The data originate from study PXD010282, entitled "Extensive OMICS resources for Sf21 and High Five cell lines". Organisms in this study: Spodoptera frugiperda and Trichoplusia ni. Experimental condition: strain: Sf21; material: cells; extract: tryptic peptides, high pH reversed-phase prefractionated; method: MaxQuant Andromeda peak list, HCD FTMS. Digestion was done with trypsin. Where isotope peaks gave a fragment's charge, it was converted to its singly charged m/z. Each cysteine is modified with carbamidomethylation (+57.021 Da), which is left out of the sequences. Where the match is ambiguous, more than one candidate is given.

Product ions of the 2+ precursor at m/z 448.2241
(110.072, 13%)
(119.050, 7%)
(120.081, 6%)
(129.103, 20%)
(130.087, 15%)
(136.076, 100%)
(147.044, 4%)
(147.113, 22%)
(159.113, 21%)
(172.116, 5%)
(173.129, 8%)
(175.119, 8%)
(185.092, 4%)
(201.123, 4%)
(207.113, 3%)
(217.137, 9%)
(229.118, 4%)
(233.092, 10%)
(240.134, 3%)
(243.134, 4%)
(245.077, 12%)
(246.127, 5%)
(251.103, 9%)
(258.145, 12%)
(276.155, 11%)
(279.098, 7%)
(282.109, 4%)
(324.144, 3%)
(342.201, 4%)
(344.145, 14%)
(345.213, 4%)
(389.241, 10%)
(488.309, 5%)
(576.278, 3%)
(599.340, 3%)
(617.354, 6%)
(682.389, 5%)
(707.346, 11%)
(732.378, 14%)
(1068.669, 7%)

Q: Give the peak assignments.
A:
y1 +K	147.113
y2 +E	276.155
y3 +L	389.241
y4 +V	488.309
y5 +E	617.354
y6 +D	732.378
b2 +YD	279.098
y1-H2O	129.103
y1-NH3	130.087
y2-H2O	258.145
y5-H2O	599.340
a2	251.103
int(EV-CO)	201.123
int(EV)	229.118
int(LE)	243.134
int(DE)	245.077
int(EVL)	342.201
int(DEV)	344.145
imm(Y)	136.076

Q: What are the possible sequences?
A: YDEVLEK (confidence 0.99)